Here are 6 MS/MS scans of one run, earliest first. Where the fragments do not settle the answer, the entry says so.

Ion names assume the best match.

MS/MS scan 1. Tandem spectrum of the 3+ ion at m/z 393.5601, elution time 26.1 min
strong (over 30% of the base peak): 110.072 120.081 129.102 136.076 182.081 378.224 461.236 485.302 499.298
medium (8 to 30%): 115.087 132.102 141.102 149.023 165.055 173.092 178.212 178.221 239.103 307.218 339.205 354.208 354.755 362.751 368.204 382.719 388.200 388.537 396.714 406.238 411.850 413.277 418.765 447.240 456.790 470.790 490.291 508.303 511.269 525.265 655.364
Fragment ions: 136.076 [imm. Y]; 182.081 [y1]; 239.103 [y2]; 362.751 [b6(2+)]; 470.790 [b8(2+)]; 490.291 [b9-18(2+)]; 499.298 [b9(2+)]
Top candidate: RLRVAKESGY
Confidence in the match: 80%
Also possible: nothing close

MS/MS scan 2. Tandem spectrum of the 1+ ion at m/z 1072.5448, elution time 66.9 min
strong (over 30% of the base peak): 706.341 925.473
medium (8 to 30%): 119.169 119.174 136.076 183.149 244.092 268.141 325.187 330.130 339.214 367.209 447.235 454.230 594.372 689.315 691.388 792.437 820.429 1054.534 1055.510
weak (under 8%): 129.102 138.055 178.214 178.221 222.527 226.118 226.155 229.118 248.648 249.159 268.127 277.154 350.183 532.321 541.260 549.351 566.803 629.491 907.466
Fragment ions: 268.141 [b2]; 325.187 [internal PIN]; 339.214 [a3]; 367.209 [b3]; 447.235 [b4-17]; 454.230 [internal PINE]; 541.260 [internal PINES]; 689.315 [y6-17]; 691.388 [b6]; 706.341 [y6]; 792.437 [a7]; 820.429 [b7]; 907.466 [b8]; 1054.534 [precursor-18]; 1055.510 [precursor-17]
Top candidate: (pyro)-QRVPINESF
Confidence in the match: 90%
Also possible: nothing close
Error: +2.4 ppm
Order not fixed by the main ion series: Q1-R2, P4-N6

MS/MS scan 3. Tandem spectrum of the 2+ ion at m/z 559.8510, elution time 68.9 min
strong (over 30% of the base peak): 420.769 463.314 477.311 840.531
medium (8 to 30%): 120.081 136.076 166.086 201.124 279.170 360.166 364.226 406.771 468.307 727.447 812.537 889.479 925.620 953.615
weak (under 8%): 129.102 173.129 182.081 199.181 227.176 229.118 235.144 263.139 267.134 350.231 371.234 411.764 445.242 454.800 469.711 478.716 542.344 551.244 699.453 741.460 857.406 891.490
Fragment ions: 120.081 [imm. F]; 166.086 [y1]; 199.181 [a2]; 227.176 [b2]; 279.170 [y2]; 411.764 [b7-18(2+)]; 420.769 [b7(2+)]; 468.307 [b8-18(2+)]; 477.311 [b8(2+)]; 812.537 [a7]; 840.531 [b7]; 925.620 [a8]; 953.615 [b8]
Top candidate: LIRDTIKIF
Confidence in the match: 50%
Also possible: LIRDTKIIF, 20%
The peaks leave doubt about the order of one residue pair.

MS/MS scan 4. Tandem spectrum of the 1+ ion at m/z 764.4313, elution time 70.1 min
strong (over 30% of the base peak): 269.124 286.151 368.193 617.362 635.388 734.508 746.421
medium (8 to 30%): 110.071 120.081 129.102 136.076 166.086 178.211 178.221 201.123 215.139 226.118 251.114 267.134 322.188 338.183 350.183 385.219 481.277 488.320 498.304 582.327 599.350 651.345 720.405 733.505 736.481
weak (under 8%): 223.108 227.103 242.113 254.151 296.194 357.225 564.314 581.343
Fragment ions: 120.081 [imm. F]; 166.086 [y1]; 267.134 [y2]; 357.225 [a4]; 368.193 [b4-17]; 385.219 [b4]; 481.277 [b5-17]; 498.304 [b5]; 581.343 [b6-18]; 582.327 [b6-17]; 599.350 [b6]; 746.421 [precursor-18]
Top candidate: QKAGITF
Confidence in the match: 60%
Also possible: KALNATF, 20%
The evidence is split between these peptides.

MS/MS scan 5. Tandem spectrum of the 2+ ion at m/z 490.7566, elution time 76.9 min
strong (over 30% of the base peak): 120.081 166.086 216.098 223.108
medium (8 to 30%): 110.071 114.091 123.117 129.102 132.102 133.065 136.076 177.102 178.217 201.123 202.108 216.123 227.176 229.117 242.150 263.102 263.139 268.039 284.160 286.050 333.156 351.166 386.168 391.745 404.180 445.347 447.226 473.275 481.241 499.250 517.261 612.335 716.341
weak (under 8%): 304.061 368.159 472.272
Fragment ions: 120.081 [imm. F]; 166.086 [y1]; 201.123 [internal SI]; 216.098 [b2]; 223.108 [y2]; 227.176 [internal IL]; 242.150 [internal LQ]; 333.156 [y3-18]; 351.166 [y3]; 386.168 [b4-18]; 404.180 [b4]; 447.226 [y4-17]; 499.250 [b5-18]; 517.261 [b5]; 612.335 [b6-18]
Top candidate: SQTSILQGF
Confidence in the match: 98%
Also possible: nothing close
Error: +1.2 ppm
Order not fixed by the main ion series: S1-Q2, T3-S4

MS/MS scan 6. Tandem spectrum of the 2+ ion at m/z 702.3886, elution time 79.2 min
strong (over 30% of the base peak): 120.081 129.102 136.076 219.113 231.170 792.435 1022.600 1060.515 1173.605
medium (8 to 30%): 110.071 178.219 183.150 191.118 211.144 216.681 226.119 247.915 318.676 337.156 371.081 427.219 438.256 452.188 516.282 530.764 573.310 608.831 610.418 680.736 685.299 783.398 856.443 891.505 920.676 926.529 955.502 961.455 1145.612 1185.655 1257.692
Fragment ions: 120.081 [imm. F]; 136.076 [imm. Y]; 191.118 [a2]; 219.113 [b2]; 231.170 [y2]; 530.764 [b9(2+)]; 961.455 [b8]; 1022.600 [y9]; 1060.515 [b9]; 1145.612 [a10]; 1173.605 [b10]; 1185.655 [y10]
Top candidate: FAYPNRPDVLVL
Confidence in the match: 90%
Also possible: nothing close
Error: +1.3 ppm
Order not fixed by the main ion series: F1-A2, P4-D8, V11-L12

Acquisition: The sample analysed here came from Homo sapiens. The study maps HLA class I peptides presented by primary hepatocytes isolated from liver tissue of patients with HBV infection and/or hepatocellular carcinoma, to find HBV-derived and tumour-associated antigen peptides for immunotherapy. Hepatocytes from tumour-free and tumour tissues were isolated without perfusion, HLA-I complexes were immunoprecipitated, and the eluted peptides were identified by LC-MS/MS. Sample conditions: extract: HLA-I bound peptides (immunoprecipitation). Was there a digestion step? No, the peptides were measured without protease treatment. The mass spectrometer used was Orbitrap Fusion Lumos, with HCD as the fragmentation method.